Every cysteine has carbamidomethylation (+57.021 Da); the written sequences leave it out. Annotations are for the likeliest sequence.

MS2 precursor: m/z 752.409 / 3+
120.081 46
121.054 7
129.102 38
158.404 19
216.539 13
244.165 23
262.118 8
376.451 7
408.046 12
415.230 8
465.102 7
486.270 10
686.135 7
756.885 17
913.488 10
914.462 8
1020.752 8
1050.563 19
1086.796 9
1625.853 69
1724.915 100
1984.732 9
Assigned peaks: 244.17 -> y2; 415.23 -> y4; 486.27 -> y5; 913.49 -> y9; 756.89 -> y15(2+); 1625.85 -> y16; 1724.92 -> y17; 129.10 -> a2; 262.12 -> internal FN; 120.08 -> immonium F
Candidate: GVFNLVLGRGETVGQELAGNPK
Certainty: probable
Close rivals: -
Monoisotopic mass: 2254.2070 Da
Matched intensity: 73%
Backbone bonds with an ion: 7 of 21
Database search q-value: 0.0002
Protein match: Lactaldehyde dehydrogenase (aldA, P25553)
Location: 200-221
Residues whose order the peaks leave open: G1-L5, G8-V13, G14-L17, G19-N20, P21-K22

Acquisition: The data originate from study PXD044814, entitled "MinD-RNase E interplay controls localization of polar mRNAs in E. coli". Organism of origin: Escherichia coli. Minicells purified and lysed; anti-GFP pull-down of MS2-GFP-bound mRNA-protein complexes; on-bead trypsin digestion, C18 stage tips; nano-UPLC (Easy-nLC1000) 240-min gradient on Q Exactive Plus, HCD; MaxQuant/Perseus analysis. Sample details: strain: chi1488 (minicell-producing); material: minicells (cell poles); extract: anti-GFP pull-down of MS2-GFP-bound RNA, on-bead tryptic digest. The peptides come from proteins digested with trypsin. Instrument for these spectra: Q Exactive Plus. The software merged each recognised isotope cluster into one peak at charge 1.